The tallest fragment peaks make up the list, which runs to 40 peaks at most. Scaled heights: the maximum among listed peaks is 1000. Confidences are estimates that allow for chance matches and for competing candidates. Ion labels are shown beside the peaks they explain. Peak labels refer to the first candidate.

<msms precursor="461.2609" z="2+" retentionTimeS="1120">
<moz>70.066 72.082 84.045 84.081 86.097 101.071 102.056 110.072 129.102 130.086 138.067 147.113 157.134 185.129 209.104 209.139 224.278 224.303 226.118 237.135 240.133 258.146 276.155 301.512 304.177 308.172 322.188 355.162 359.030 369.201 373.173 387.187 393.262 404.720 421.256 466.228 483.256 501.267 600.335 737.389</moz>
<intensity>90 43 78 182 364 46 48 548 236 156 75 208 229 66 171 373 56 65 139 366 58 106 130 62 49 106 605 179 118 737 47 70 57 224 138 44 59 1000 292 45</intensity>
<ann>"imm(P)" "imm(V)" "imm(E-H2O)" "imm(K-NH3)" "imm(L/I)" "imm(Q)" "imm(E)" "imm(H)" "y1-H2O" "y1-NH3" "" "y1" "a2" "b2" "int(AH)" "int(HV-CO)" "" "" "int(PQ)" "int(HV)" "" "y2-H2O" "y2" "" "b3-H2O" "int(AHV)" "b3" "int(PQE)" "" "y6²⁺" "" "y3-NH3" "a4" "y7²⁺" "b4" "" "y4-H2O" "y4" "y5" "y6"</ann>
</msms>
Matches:
- LAHVPQEK, probability 0.99
Modifications: none | Molecular formula: C41H68N12O12 | Cleavages seen: 6 of 7 | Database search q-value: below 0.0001 | Protein's organism: Streptomyces peucetius | Neutral mass: 920.507 Da

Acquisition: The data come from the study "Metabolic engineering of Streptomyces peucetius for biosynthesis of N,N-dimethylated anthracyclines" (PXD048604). Organism of origin: Streptomyces peucetius subsp. caesius. Proteins were subjected to digestion with trypsin. Spectra from Q Exactive HF, fragmentation method HCD.